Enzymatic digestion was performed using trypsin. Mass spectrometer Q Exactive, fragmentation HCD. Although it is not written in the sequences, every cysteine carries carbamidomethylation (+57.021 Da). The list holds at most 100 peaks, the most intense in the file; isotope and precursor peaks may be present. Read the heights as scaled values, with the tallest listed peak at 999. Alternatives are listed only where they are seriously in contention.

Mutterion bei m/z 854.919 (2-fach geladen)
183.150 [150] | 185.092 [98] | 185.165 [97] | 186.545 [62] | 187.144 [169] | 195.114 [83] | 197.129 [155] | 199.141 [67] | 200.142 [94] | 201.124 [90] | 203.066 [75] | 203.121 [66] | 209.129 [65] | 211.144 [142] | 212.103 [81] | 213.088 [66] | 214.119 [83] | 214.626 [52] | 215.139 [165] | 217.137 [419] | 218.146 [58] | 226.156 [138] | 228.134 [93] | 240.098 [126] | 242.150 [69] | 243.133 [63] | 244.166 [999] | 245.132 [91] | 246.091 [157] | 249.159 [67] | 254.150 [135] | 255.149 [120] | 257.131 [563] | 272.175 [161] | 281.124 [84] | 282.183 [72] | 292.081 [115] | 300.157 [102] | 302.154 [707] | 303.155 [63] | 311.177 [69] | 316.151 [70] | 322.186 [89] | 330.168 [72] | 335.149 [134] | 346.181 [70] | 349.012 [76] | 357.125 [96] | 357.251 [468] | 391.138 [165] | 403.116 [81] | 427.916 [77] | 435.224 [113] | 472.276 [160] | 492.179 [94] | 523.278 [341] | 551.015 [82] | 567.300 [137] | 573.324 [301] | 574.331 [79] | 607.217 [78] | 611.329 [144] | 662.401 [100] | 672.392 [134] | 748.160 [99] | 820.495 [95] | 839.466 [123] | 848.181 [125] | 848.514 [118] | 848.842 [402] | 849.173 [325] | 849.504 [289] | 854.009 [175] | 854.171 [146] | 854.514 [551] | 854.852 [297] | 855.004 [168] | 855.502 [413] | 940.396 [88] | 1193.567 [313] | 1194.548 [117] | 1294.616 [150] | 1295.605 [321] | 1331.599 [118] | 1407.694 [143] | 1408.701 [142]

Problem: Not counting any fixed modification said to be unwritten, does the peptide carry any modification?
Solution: No modifications to list.

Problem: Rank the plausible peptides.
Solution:
1) GLMITTECMVTDLPK - 0.99

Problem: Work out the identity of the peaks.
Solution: 226.156 (y2-H2O+); 244.166 (y2+); 302.154 (b3+); 303.155 (b3+ isotope); 316.151 (int VTD); 330.168 (int TDL); 346.181 (int MIT); 357.251 (y3+); 472.276 (y4+); 492.179 (int TTEC); 573.324 (y5+); 574.331 (y5+ isotope); 672.392 (y6+); 1193.567 (y10+); 1294.616 (y11+); 1407.694 (y12+); 1408.701 (y12+ isotope)